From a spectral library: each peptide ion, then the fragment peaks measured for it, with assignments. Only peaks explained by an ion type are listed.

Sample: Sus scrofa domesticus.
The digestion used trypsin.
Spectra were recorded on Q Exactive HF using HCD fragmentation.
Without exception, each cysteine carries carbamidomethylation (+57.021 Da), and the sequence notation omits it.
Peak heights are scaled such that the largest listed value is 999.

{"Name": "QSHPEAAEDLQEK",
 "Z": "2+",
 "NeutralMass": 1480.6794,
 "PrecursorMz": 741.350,
 "peak_list": [[110.071, 602, "H immonium"], [129.102, 207, "y1-H2O"], [147.113, 264, "y1"], [276.155, 224, "y2"], [317.136, 209, "b6-NH3 2+"], [335.147, 423, "b3-H2O"], [336.129, 166, "b3-NH3"], [353.154, 222, "b3"], [517.300, 304, "y4"], [624.797, 297, "y11-H2O 2+"], [633.795, 185, "y11 2+"], [732.333, 412, "precursor-H2O 2+"], [903.445, 315, "y8"], [965.397, 188, "b9"], [1129.546, 999, "y10"]]}
Confidence: very high

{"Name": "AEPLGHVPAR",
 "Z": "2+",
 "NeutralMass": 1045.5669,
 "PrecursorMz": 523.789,
 "peak_list": [[102.055, 115, "E immonium"], [110.072, 302, "H immonium"], [173.092, 293, "a2"], [175.118, 405, "y1"], [183.148, 404, "internal-PL-CO"], [195.087, 85, "internal-GH"], [201.087, 171, "b2"], [211.144, 150, "internal-PL"], [268.164, 99, "internal-PLG"], [290.171, 236, "y5 2+"], [318.682, 331, "y6 2+"], [343.209, 409, "y3"], [375.223, 191, "y7 2+"], [405.223, 126, "internal-PLGH"], [423.750, 999, "y8 2+"], [442.278, 292, "y4"], [479.262, 124, "y9-H2O 2+"], [504.289, 180, "internal-PLGHV"], [579.331, 147, "y5"], [636.357, 773, "y6"], [749.442, 252, "y7"], [846.495, 610, "y8"]]}
Confidence: very high

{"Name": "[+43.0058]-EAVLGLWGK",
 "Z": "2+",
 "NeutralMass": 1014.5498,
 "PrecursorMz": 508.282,
 "peak_list": [[102.055, 281, "E immonium"], [129.102, 89, "y1-H2O"], [143.118, 80, "internal-AV-CO"], [145.061, 237, "a1"], [147.112, 88, "y1"], [159.092, 291, "W immonium"], [171.112, 62, "internal-AV"], [173.056, 999, "b1"], [186.123, 46, "y2-H2O"], [204.134, 341, "y2"], [244.092, 983, "b2"], [270.181, 35, "internal-VLG"], [284.196, 81, "internal-AVL"], [315.166, 84, "a3"], [341.219, 52, "internal-AVLG"], [343.160, 214, "b3"], [357.191, 54, "internal-GLW"], [373.186, 35, "y3-NH3"], [390.212, 557, "y3"], [414.212, 51, "internal-GLWG"], [470.276, 53, "internal-LGLW"], [503.299, 80, "y4"], [560.319, 537, "y5"], [673.402, 531, "y6"], [772.465, 171, "y7"], [843.508, 150, "y8"]]}
Confidence: high